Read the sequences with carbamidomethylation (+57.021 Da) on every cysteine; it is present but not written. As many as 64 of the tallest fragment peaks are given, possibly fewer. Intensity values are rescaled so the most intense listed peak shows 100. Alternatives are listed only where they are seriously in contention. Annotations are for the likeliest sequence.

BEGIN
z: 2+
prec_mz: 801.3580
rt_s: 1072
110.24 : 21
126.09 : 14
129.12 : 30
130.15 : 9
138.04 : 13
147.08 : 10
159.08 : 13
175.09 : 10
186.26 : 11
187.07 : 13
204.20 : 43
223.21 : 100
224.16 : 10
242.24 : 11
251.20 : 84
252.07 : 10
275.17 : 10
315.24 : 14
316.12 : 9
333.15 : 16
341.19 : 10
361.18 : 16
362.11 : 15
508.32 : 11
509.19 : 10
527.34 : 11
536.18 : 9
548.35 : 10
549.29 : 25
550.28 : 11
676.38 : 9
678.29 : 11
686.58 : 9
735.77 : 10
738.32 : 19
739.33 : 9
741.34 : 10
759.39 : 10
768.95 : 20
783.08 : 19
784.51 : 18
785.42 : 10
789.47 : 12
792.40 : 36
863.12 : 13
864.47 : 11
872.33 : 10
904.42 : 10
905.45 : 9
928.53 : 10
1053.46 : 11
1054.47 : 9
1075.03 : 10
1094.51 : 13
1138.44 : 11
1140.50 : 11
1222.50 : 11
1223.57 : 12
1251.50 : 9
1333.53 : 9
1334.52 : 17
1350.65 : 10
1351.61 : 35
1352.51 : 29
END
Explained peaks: 147.08 is y1, 204.20 is y2, 333.15 is y3, 549.29 is y5, 678.29 is y6, 864.47 is y7, 1094.51 is y9, 1223.57 is y10, 1351.61 is y11, 676.38 is y11^2, 251.20 is b2, 508.32 is b4, 738.32 is b6, 1053.46 is b8, 1140.50 is b9, 129.12 is y1-18, 186.26 is y2-18, 315.24 is y3-18, 361.18 is b3-18, 1251.50 is b10-18, 223.21 is a2, 792.40 is parent-18^2, 159.08 is imm W, 550.28 is y5 13C, 739.33 is b6 13C, 1352.51 is y11 13C
Best match: HIQETEWQ(deam)SQ(deam)EGK
Confidence: 99%
Mods: deamidation on Q8 and deamidation on Q10
Calculated mass: 1600.7005 Da
Precursor mass error: +0.6 ppm
Intensity explained: 57%
Bond coverage: 10 of 12
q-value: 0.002

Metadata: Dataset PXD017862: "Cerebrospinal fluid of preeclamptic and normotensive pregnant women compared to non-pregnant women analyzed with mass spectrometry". Sample origin: Homo sapiens. Recorded for this sample: material: cerebrospinal fluid; clinical group: non-pregnant. The protease here was trypsin. The instrument in this experiment was Orbitrap Fusion Lumos; ions were fragmented by HCD. Low-resolution MS/MS; allow 0.5 m/z on fragment masses.